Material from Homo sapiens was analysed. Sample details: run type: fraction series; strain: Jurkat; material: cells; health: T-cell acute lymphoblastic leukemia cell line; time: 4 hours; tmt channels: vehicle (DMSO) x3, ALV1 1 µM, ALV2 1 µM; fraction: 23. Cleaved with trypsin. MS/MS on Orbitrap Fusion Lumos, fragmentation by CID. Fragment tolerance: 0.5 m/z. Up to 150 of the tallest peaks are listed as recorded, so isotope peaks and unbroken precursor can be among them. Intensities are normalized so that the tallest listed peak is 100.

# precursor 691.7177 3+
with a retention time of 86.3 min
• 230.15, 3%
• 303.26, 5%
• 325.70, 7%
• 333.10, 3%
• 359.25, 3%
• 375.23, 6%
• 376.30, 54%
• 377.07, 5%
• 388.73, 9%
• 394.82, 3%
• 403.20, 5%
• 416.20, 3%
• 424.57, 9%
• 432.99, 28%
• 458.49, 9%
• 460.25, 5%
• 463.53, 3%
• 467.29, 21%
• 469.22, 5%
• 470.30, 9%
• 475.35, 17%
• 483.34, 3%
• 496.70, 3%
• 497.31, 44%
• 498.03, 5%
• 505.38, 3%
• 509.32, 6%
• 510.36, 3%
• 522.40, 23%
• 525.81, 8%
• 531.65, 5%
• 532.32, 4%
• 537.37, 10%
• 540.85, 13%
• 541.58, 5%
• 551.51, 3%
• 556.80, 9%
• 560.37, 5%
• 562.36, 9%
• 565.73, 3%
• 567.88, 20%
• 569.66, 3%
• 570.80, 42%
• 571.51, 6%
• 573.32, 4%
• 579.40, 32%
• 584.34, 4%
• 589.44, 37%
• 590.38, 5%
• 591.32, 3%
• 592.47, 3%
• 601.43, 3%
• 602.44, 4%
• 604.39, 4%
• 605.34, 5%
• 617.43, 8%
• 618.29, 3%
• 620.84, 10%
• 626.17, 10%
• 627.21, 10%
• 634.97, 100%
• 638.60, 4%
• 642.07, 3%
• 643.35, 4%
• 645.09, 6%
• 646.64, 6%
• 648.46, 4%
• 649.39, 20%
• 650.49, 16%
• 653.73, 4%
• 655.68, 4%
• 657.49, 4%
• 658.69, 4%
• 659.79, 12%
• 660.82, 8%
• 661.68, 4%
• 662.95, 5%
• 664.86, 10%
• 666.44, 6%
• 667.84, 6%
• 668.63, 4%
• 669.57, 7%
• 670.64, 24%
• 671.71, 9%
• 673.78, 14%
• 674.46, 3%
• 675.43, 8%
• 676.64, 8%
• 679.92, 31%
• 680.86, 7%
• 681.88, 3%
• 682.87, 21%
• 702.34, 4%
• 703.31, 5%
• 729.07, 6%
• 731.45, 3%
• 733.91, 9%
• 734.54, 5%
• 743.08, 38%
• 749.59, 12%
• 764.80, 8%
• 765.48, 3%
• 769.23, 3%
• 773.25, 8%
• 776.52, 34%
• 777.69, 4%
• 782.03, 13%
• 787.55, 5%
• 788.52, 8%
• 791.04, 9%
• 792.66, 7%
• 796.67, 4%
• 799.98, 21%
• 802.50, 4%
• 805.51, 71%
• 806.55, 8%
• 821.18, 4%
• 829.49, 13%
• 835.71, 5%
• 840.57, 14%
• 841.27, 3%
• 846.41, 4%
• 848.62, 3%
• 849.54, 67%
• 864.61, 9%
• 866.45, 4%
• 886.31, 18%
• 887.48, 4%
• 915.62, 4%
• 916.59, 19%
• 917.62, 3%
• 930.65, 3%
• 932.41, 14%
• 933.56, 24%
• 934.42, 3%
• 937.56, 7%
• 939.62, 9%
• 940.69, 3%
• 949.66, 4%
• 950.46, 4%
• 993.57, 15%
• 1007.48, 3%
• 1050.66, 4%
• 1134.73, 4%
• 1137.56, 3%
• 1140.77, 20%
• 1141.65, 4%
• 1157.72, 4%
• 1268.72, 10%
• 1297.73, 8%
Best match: (+229.16)-GHIIVDEFQN(+0.98)TNVK(+229.16) - 50% or (+229.16)-GHIIVDEFQNTN(+0.98)VK(+229.16) - 45%
Too few site-determining ions to place the modification firmly.
Protein: Glutathione reductase, mitochondrial (GSR, P00390)
Peaks accounted for (best match): 376.30 [y1] | 432.99 [b6²⁺] | 467.29 [y6²⁺] | 475.35 [y2] | 497.31 [b7²⁺] | 537.37 [b3] | 540.85 [y7²⁺] | 570.80 [b8²⁺] | 589.44 [y3] | 590.38 [y3 M+1] | 605.34 [y8²⁺] | 634.97 [b9²⁺] | 733.91 [b11-H2O²⁺] | 743.08 [b11²⁺] | 749.59 [b5] | 788.52 [y5-NH3] | 791.04 [b12-H2O²⁺] | 799.98 [b12²⁺] | 805.51 [y5] | 806.55 [y5 M+1] | 840.57 [b13-H2O²⁺] | 849.54 [b13²⁺] | 864.61 [b6] | 933.56 [y6] | 934.42 [y6 M+1] | 993.57 [b7] | 1140.77 [b8] | 1141.65 [b8 M+1] | 1268.72 [b9]